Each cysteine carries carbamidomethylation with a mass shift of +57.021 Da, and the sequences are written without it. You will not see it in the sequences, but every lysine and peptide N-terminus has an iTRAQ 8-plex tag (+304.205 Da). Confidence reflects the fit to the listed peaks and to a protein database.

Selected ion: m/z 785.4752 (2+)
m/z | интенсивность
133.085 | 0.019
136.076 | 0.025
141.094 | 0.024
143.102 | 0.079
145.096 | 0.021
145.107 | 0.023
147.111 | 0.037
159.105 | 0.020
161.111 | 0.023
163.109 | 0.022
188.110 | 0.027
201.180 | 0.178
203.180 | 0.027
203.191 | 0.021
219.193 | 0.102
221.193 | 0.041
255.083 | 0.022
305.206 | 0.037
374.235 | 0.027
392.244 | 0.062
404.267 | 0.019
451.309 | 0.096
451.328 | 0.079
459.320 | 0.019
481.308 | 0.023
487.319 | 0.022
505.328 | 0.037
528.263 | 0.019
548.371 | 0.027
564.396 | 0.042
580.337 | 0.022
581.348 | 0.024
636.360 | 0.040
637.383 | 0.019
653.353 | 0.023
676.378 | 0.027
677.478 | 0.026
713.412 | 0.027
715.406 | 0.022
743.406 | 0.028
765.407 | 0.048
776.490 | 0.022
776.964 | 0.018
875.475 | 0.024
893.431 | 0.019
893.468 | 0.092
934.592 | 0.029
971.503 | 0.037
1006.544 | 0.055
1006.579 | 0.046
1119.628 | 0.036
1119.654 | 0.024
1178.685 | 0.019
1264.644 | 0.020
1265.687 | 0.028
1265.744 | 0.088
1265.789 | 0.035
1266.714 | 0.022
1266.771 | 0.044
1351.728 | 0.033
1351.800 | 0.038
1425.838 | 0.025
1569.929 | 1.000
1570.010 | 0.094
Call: SLMEQILK [very high, 99%]
Mods: only the fixed ones; Monoisotopic mass: 1568.9421 Da; Cleavages seen: 7 of 7; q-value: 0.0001; Precursor neutral mass: 1568.936 Da
Peak annotations: y1 at 451.309, y2 at 564.396, y3 at 677.478, y5 at 934.592, y7 at 1178.685, b1 at 392.244, b2 at 505.328, b3 at 636.360, b4 at 765.407, b5 at 893.468, b6 at 1006.544, b7 at 1119.628, y7-NH3²⁺ at 581.348, b2-H2O at 487.319, b5-H2O at 875.475, precursor-NH3²⁺ at 776.964, precursor at 1569.929

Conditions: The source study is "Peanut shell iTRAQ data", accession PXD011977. The sample material stems from Arachis hypogaea. Experimental condition: run type: fraction series; material: shell; extract: high-pH reversed-phase peptide fraction; itraq channels: mixed treatment conditions. Proteins were subjected to digestion with trypsin. MS/MS acquired on TripleTOF 5600.